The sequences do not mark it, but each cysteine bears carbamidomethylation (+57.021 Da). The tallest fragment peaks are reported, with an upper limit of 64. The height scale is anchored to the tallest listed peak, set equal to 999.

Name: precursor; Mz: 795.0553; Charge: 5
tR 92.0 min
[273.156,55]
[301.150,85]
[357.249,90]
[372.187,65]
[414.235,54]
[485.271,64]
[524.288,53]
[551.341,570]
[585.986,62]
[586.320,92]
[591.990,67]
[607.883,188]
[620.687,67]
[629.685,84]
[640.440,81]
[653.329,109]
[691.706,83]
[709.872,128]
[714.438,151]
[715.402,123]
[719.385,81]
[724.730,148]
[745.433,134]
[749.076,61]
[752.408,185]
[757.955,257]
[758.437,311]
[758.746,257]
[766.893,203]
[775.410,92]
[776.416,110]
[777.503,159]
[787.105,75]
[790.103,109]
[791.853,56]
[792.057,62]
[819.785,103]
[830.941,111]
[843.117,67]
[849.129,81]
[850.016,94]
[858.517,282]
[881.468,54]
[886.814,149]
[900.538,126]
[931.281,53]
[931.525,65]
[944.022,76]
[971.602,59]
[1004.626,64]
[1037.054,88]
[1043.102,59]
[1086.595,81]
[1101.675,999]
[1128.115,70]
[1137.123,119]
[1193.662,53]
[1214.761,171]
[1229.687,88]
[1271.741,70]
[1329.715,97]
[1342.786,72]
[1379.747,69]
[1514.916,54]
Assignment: HIQLAVRNDEELNKLLGEVTIASGGVLPNIHAVLLPK
P(correct): 99%
PTMs: none
Molecular formula: C178H300N50O52
Monoisotopic mass: 3970.2368 Da
Precursor error: +0.8 ppm
Explained intensity: 63%
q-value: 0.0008
Annotated peaks: internal SGGV (301.15), y3 (357.25), internal ELNK (485.27), b9++ (524.29), y10++ (551.34), b15+++ (591.99), y11++ (607.88), b16+++ (629.69), y6 (640.44), b11++ (653.33), b18+++ (691.71), b12++ (709.87), y14++ (714.44), b19+++ (724.73), y15++ (757.96), b13++ (766.89), y7 (777.50), b22+++ (819.79), b14++ (830.94), y17++ (850.02), b25+++ (886.81), y18++ (900.54), b16++ (944.02), y9 (1004.63), b18++ (1037.05), y21++ (1043.10), b19++ (1086.60), y10 (1101.68), b20-H2O++ (1128.12), b20++ (1137.12), b21++ (1193.66), y11 (1214.76), b25++ (1329.72), y15 (1514.92)

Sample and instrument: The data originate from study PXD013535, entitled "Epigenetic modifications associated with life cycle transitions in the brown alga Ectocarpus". Species: Ectocarpus siliculosus. Conditions of this sample: strain: Ec32; material: histones from isolated nuclei; extract: acid-extracted histones, SDS-PAGE gel band, protease digest. Proteolysis: trypsin. The measurements used Q Exactive HF-X as the mass spectrometer and HCD for fragmentation.